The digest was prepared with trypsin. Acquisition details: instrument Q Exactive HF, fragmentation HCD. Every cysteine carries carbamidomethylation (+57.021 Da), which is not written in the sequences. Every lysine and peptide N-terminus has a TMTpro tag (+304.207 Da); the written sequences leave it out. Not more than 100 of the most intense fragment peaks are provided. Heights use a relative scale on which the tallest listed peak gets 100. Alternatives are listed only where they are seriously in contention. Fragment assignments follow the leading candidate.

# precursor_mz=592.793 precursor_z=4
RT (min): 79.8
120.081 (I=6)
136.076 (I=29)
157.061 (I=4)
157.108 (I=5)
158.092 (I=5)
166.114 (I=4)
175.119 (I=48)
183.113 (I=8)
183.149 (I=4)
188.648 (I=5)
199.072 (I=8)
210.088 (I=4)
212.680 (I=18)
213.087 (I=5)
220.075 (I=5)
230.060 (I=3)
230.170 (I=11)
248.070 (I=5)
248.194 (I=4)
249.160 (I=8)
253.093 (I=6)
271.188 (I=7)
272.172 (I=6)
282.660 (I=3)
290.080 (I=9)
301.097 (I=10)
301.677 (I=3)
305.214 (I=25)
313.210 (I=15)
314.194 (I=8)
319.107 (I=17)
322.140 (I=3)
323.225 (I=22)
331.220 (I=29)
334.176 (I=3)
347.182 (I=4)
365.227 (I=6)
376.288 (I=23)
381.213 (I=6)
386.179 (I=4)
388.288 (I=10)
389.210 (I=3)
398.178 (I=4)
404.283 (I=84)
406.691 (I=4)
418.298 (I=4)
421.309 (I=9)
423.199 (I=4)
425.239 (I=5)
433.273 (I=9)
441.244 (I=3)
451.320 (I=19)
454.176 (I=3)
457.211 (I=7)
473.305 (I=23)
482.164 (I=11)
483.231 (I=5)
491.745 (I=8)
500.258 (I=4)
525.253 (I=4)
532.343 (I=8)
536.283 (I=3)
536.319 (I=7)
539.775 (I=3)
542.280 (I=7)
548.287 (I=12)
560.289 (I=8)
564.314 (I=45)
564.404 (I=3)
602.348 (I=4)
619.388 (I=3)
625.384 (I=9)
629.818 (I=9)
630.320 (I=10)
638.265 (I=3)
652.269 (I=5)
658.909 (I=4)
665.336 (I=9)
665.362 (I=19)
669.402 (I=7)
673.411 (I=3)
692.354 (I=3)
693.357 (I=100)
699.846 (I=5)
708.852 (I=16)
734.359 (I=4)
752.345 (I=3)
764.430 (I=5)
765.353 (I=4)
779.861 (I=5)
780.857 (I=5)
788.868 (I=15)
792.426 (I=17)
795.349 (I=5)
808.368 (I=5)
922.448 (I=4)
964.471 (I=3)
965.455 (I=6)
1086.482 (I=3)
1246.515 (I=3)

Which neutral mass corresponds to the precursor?
2367.143 Da [(m/z − 1.00728) × 4].

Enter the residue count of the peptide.
A total of 17 residues.

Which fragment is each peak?
imm Y	136.076
y1-H2O	157.108
y1-NH3	158.092
y2 2+	166.114
y1	175.119
internal-CS-CO	220.075
internal-CS-H2O	230.060
internal-CS	248.070
internal-HD	253.093
internal-CE	290.080
internal-CSA-H2O	301.097
tag ion	305.214
y2-H2O	313.210
y2-NH3	314.194
internal-CSA	319.107
internal-SAY	322.140
y2	331.220
internal-YLG	334.176
a1	376.288
internal-NDR	386.179
y6-NH3 2+	398.178
b1	404.283
y6 2+	406.691
internal-GLHD	423.199
internal-HDND	482.164
y8-NH3 2+	483.231
y8 2+	491.745
a2	536.319
y9-NH3 2+	539.775
y4-H2O	542.280
y9 2+	548.287
y4	560.289
b2	564.314
y10 2+	629.818
y10 2+ iso1	630.320
y11 2+	665.336
a3	665.362
b3	693.357
y12-H2O 2+	699.846
y12 2+	708.852
a4	764.430
y13-H2O 2+	779.861
y13 2+	788.868
b4	792.426
y6-NH3	795.349
y8-H2O	964.471
y8-NH3	965.455

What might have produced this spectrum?
VCEVCSAYLGLHDNDRR
Assignment confidence: 0.99
Next best: none found

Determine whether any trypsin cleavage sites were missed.
1, on the C-terminal side of R16.

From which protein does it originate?
Putative RNA-binding protein Luc7-like 1 (Luc7l, Q9CYI4), residues 189 to 205 (other genes whose proteins hold it: 1).

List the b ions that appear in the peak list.
b1, b2, b3 and b4.

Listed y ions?
y1, y2, y4, y6, y8, y9, y10, y11, y12 and y13.